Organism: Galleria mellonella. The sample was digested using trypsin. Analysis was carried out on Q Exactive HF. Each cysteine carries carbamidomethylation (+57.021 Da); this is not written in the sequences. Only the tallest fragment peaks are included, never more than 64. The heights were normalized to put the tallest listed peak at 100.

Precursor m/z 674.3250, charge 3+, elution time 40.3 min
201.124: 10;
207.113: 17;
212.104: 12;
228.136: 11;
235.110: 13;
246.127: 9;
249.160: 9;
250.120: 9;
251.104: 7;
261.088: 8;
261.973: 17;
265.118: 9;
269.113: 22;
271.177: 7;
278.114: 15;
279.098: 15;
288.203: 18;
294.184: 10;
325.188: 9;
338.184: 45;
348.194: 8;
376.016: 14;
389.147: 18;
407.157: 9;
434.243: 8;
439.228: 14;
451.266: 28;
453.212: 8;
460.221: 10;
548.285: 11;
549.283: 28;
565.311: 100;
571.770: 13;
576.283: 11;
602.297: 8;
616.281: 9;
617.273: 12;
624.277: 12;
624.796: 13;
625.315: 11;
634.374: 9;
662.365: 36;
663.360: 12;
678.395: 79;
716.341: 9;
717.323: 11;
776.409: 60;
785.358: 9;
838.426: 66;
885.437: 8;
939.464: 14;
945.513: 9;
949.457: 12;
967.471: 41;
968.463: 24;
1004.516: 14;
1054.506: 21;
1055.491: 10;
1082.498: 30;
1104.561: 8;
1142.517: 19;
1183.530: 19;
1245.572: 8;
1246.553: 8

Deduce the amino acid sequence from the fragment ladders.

The precursor, m/z 674.3250 with charge state 3+, has neutral mass 2019.953 Da.

y series read C-terminus first; origin at water plus a proton (19.018):
y2 288.203: +269.185 = possibly L/I + R (order not shown)
y3 451.266: +163.063 = Y
y4 565.311: +114.045 = N
y5 678.395: +113.084 = L/I
y6 838.426: +160.031 = C(+57.02)
y7 967.471: +129.045 = E
y8 1082.498: +115.027 = D
y9 1245.572: +163.074 = Y
What remains between the final y ion and the whole peptide (MH+)? 775.39 = unidentified residues

The b-ion series, read from the N-terminus, with a start of 1.007 (one proton):
b2 201.124: +200.117 = possibly L/I + S, or T + V (order not shown)
b3 338.184: +137.060 = H
b5 549.283: +211.099 = possibly N + P (order not shown)
b6 662.365: +113.082 = L/I
b7 776.409: +114.044 = N
b8 939.464: +163.055 = Y
b9 1054.506: +115.042 = D
b10 1183.530: +129.024 = E

Result: <gap 200.117>H<gap 211.099>LNYDECLNY<gap 269.185>, incomplete where a mass is shown. Each L may be isoleucine.

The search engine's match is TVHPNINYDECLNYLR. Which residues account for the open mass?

TV weighs 200.116, for the gap of 200.117.
PN weighs 211.096, for the gap of 211.099.
LR weighs 269.185, for the gap of 269.185.
Peptide mass: 2019.947 Da (calculated).

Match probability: 0.99
Fragment assignments:
288.203: y2
451.266: y3
565.311: y4
678.395: y5
838.426: y6
967.471: y7
1082.498: y8
1245.572: y9
201.124: b2
338.184: b3
549.283: b5
662.365: b6
776.409: b7
939.464: b8
1054.506: b9
1183.530: b10
271.177: y2-NH3
434.243: y3-NH3
548.285: y4-NH3
949.457: y7-H2O
785.358: y12-NH3++
212.104: internal-PN
228.136: internal-NI
250.120: internal-NY-CO
251.104: internal-YD-CO
278.114: internal-NY
279.098: internal-YD
325.188: internal-PNI
602.297: internal-PNINY
717.323: internal-PNINYD